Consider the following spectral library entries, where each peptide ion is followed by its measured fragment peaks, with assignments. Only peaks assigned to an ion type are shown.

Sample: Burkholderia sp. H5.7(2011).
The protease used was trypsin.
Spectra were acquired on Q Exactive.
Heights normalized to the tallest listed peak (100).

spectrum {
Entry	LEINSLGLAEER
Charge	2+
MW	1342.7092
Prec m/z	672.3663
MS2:
243.134 ... 100 <b2> | 674.348 ... 95 <y6> | 215.139 ... 76 <a2> | 988.508 ... 75 <y9> |
874.463 ... 53 <y8> | 1101.592 ... 43 <y10> | 787.432 ... 42 <y7> | 175.119 ... 36 <y1> |
504.241 ... 23 <y4> | 304.162 ... 22 <y2> | 228.135 ... 18 <int(IN)> | 971.484 ... 13 <y9-NH3> |
315.167 ... 13 <int(INS)> | 102.056 ... 12 <E immonium> | 201.123 ... 12 <int(SL)> | 617.327 ... 12 <y5> |
297.155 ... 10 <int(INS-H2O)> | 1084.563 ... 8 <y10-NH3> | 433.207 ... 8 <y3> | 356.220 ... 7 <b3> |
183.113 ... 7 <int(SL-H2O)> | 185.129 ... 7 <int(LA)>
}
Assignment confidence: firm